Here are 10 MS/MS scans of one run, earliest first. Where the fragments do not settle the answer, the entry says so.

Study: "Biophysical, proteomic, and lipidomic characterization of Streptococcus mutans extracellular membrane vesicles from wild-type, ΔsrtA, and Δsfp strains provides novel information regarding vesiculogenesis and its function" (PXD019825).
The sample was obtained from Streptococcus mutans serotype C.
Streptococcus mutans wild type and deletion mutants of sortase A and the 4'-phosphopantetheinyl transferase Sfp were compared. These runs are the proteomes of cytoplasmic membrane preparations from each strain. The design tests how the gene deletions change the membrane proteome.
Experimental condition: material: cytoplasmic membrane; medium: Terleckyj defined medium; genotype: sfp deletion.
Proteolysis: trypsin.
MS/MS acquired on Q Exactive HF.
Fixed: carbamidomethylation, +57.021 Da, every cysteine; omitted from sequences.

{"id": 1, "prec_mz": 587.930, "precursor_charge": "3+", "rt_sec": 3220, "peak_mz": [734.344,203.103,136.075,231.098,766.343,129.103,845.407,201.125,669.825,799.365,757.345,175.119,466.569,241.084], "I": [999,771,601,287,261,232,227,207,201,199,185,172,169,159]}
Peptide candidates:
1. TEEEEFREIYNM(ox)R | 60%
2. none of these | 40%
Peak identities:
  175.119 y1
  766.343 y11++
  231.098 b2
  734.344 y11-CH4SO++
  757.345 y11-H2O++
  203.103 a2
  136.075 immonium Y

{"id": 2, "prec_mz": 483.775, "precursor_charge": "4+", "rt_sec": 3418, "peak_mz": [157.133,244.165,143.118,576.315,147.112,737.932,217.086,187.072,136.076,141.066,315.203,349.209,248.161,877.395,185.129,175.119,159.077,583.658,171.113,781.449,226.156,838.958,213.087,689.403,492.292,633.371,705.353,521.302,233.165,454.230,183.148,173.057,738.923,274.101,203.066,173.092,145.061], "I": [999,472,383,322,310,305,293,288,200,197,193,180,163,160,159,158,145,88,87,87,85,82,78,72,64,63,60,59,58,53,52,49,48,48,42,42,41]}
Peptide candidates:
1. AIADSPIKREELFITTK | 99%
Peak identities:
  147.112 y1
  248.161 y2
  349.209 y3
  689.403 y11++
  737.932 y12++
  492.292 y12+++
  781.449 y13++
  521.302 y13+++
  838.958 y14++
  185.129 b2
  157.133 a2
  159.077 internal AD-CO
  187.072 internal AD
  203.066 internal DS
  274.101 internal ADS

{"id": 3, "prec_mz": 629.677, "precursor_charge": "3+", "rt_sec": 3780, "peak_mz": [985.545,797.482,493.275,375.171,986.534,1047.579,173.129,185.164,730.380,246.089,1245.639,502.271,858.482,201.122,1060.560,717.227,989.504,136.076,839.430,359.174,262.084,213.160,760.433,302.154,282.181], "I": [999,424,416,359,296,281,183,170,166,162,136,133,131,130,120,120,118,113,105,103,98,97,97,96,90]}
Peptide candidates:
1. M(ox)NLLIMGLPGAGKGTQAAK | 40%
2. MNLLIM(ox)GLPGAGKGTQAAK | 15%
3. none of these | 45%
Same sequence; the site is what is uncertain.
Peak identities (best match):
  760.433 y8
  985.545 y11
  493.275 y11++
  262.084 b2
  375.171 b3
  201.122 y2-NH3
  302.154 internal IMG

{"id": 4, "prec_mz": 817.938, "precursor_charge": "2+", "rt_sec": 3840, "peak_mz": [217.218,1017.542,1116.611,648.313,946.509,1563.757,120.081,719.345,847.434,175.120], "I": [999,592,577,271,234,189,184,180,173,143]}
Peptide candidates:
1. GTFNVVAVKAPGFGDR | 90%
Peak identities:
  175.120 y1
  648.313 y6
  719.345 y7
  847.434 y8
  946.509 y9
  1017.542 y10
  1116.611 y11
  120.081 immonium F

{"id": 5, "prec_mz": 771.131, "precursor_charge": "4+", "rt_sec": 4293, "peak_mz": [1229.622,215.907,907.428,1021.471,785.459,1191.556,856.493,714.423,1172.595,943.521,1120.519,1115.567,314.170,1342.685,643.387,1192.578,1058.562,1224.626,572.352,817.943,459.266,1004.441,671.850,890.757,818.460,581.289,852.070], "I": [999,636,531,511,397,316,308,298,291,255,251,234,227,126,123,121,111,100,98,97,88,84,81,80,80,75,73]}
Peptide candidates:
1. ALEVATTRPETMFGDTAVAVNPNDDRYK | 60%
2. none of these | 40%
Peak identities:
  907.428 y7
  1021.471 y8
  1120.519 y9
  1191.556 y10
  314.170 b3
  1004.441 y8-NH3
Another precursor seems to contribute: SIIGGGDSAAAAINLGR, charge 2, m/z 771.92; its peaks: y4 459.266, y5 572.352, y6 643.387, y7 714.423, y8 785.459, y9 856.493, y11 1058.562, y13 1172.595, y14 1229.622

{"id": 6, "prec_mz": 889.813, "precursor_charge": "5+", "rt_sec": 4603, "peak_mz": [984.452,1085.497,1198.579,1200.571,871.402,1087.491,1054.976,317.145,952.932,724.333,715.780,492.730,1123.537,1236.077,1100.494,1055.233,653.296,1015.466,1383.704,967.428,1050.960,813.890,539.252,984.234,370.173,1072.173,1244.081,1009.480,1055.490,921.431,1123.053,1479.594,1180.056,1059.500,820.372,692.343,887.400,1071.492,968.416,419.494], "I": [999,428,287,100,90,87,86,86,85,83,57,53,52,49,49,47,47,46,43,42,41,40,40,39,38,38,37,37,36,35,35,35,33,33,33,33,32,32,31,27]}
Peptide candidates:
1. TQSAWNSDSEKPFDDHLQNGAVLYDNEGKLTPYANSNYR | 90%
Peak identities:
  539.252 y4
  653.296 y5
  724.333 y6
  887.400 y7
  984.452 y8
  492.730 y8++
  1085.497 y9
  1198.579 y10
  1383.704 y12
  692.343 y12++
  813.890 y14++
  871.402 y15++
  952.932 y16++
  1009.480 y17++
  1123.053 y20++
  1180.056 y21++
  1244.081 y22++
  317.145 b3
  967.428 y8-NH3
  370.173 b4-H2O

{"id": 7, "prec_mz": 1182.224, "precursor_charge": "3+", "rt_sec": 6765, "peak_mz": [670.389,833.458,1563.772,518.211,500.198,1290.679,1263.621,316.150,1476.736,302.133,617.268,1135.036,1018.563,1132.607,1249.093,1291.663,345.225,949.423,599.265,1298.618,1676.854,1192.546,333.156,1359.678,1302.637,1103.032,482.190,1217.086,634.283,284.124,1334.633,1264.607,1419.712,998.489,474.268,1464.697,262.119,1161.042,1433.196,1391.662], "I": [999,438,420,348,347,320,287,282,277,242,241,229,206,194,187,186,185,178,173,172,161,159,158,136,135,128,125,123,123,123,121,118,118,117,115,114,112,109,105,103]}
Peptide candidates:
1. SEVSDVFNAVIDGTDATM(ox)LSGESANGKYPVEAVR | 99%
Peak identities:
  345.225 y3
  474.268 y4
  670.389 y6
  833.458 y7
  1018.563 y9
  1132.607 y10
  1290.679 y12
  1419.712 y13
  1476.736 y14
  1563.772 y15
  1676.854 y16
  998.489 y19++
  1135.036 y22++
  1192.546 y23++
  1249.093 y24++
  1298.618 y25++
  1464.697 y28++
  316.150 b3
  518.211 b5
  617.268 b6
  949.423 b9
  1103.032 y22-CH4SO++
  1217.086 y24-CH4SO++
  500.198 b5-H2O
  599.265 b6-H2O
  262.119 internal FN
  284.124 internal VSD-H2O
  302.133 internal VSD
  333.156 internal FNA

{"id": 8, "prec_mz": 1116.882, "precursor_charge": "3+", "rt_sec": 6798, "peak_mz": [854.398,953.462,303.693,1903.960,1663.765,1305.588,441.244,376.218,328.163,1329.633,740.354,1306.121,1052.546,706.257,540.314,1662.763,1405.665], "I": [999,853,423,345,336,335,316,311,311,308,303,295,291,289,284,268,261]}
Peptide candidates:
1. VLNNVSISSDDMGIIKEGFYNVVNGGSYATGK | 90%
Peak identities:
  376.218 y4
  740.354 y8
  854.398 y9
  953.462 y10
  1052.546 y11
  1329.633 y13
  1662.763 y16
  1903.960 y18
  441.244 b4
  540.314 b5
  1405.665 b27++
  328.163 internal NNV
  1663.765 y16 isotope

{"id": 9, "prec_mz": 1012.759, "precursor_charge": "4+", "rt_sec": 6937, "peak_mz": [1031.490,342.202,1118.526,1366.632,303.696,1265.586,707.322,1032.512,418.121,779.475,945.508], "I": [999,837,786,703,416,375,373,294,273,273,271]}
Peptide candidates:
1. DLLLQTLPGYLSGKIEPQAQDDSQATFSPNISSQEEK | 60%
2. none of these | 40%
Peak identities:
  707.322 y6
  1031.490 y9
  1118.526 y10
  1265.586 y11
  1366.632 y12
  342.202 b3
  779.475 b7-H2O

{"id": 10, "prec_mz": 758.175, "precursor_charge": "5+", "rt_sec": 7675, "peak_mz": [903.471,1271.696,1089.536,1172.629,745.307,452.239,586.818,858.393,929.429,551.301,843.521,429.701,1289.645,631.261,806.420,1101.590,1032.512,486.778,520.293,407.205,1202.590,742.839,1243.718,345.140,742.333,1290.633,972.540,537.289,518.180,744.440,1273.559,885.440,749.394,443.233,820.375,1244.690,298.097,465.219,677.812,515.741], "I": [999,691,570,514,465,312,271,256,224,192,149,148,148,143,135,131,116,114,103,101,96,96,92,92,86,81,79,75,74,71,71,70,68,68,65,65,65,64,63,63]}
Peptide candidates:
1. HCYGINLATGDAVEVGEAVGTIAAQSIGEPGTQLTMR | 90%
Peak identities:
  407.205 y3
  520.293 y4
  749.394 y6
  806.420 y7
  903.471 y8
  452.239 y8++
  1032.512 y9
  1089.536 y10
  1289.645 y12
  298.097 b2
  518.180 b4
  631.261 b5
  745.307 b6
  858.393 b7
  429.701 b7++
  929.429 b8
  465.219 b8++
  515.741 b9++
  1273.559 b12
  443.233 y8-H2O++
  677.812 b13-H2O++
  742.333 b14-H2O++
  820.375 b16-H2O++
  345.140 internal ATGD
  742.839 b14-H2O++ isotope
Another precursor seems to contribute: FRLVEVVEEAVII, charge 2, m/z 758.44; its peaks: b6 744.440, b9 1101.590, b10 1172.629, b11 1271.696